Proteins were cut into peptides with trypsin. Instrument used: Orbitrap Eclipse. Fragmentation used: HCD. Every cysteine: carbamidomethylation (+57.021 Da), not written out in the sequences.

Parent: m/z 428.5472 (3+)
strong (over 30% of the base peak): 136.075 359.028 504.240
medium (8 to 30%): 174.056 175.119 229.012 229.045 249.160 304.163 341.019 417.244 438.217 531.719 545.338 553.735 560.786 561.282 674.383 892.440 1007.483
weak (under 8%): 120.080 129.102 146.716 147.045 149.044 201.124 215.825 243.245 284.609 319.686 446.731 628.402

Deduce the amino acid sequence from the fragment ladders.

The neutral mass calculated from the precursor m/z 428.5472 and charge 3+ is 1282.620 Da.

y series read C-terminus first; origin at water plus a proton (19.018):
y1 175.119: +156.101 = R
y2 304.163: +129.044 = E
y3 417.244: +113.081 = L/I
y4 545.338: +128.094 = K
y5 674.383: +129.045 = E
y ion 892.440: +218.057 = tentatively A + M(+15.99), or M + S, order unknown
y ion 1007.483: +115.043 = D
Spacing between the final y ion and MH+: 276.14 = tentatively L/I + Y, order unknown

Putting the steps together: <gap 276.14>D<gap 218.057>EKLER. This is not a full sequence. L is written for L/I.

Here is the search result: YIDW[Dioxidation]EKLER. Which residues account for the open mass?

- YI: calculated 276.147, observed 276.14
- W[Dioxidation]: calculated 218.069, observed 218.057
The peptide's calculated mass is 1282.619 Da.

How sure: 0.90
Identified fragments: 136.075 [immonium Y] | 175.119 [y1] | 249.160 [a2] | 304.163 [y2] | 417.244 [y3] | 438.217 [y6-NH3(2+)] | 446.731 [y6(2+)] | 504.240 [y7(2+)] | 545.338 [y4] | 560.786 [y8(2+)] | 674.383 [y5] | 892.440 [y6] | 1007.483 [y7]